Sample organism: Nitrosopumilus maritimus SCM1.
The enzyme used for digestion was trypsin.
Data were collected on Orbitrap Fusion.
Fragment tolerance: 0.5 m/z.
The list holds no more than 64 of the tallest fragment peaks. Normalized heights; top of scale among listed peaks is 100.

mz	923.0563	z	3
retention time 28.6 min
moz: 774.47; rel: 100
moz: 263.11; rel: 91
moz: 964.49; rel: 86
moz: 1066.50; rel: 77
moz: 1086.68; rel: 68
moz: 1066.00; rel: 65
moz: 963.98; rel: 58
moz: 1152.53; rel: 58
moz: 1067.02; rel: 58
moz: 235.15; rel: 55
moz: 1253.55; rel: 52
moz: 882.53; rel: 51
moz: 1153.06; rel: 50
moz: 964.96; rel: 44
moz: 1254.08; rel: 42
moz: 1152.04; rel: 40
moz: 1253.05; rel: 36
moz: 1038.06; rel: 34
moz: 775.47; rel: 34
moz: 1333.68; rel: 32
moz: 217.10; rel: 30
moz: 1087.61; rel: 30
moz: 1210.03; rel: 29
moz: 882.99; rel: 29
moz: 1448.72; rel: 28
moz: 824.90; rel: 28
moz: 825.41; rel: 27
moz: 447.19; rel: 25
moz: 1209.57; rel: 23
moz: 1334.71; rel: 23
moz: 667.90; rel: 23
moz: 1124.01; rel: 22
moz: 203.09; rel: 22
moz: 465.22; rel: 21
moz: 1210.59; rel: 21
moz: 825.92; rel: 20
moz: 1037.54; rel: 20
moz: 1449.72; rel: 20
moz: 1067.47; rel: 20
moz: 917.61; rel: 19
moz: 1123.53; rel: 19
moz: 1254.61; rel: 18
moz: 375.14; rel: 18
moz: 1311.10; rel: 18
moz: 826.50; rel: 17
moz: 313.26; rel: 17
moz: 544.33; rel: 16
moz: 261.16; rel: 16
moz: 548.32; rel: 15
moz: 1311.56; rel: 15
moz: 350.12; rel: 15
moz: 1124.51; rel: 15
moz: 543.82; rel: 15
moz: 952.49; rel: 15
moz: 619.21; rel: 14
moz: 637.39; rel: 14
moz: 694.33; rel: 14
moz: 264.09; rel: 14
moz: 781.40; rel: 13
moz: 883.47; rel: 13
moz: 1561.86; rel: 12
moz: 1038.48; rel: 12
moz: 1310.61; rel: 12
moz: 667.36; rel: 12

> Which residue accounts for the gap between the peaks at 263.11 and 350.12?
The residue mass of serine (S) is 87.03, which matches the gap of 87.01.

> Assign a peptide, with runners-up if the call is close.
FDSDGDGFYDSIDSC(cam)PSKPETWNK 99%

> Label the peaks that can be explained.
235.15  a_2
261.16  y_2
263.11  b_2
350.12  b_3
447.19  b_4-H2O or y_3
465.22  b_4
543.82  y_9++
548.32  y_4
619.21  b_6-H2O
667.36  y_11++
694.33  b_7
774.47  y_6
775.47  y_6 13C
781.40  y_13++
824.90  y_14++
882.53  y_15++
963.98  y_16++
1066.00  y_18++
1086.68  y_9
1087.61  y_9 13C
1123.53  y_19++
1152.04  y_20++
1209.57  y_21++
1253.05  y_22++
1254.08  b_22++
1310.61  y_23++
1333.68  y_11
1334.71  y_11 13C
1448.72  y_12
1449.72  y_12 13C
1561.86  y_13

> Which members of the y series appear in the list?
y2, y4, y6, y9, y11, y12, y13, y14, y15, y16, y18, y19, y20, y21, y22 and y23.

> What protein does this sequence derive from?
Thrombospondin type 3 repeat (Nmar_1526, A9A4W8), residues 647 to 670.

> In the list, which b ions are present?
b2, b3, b4, b7 and b22.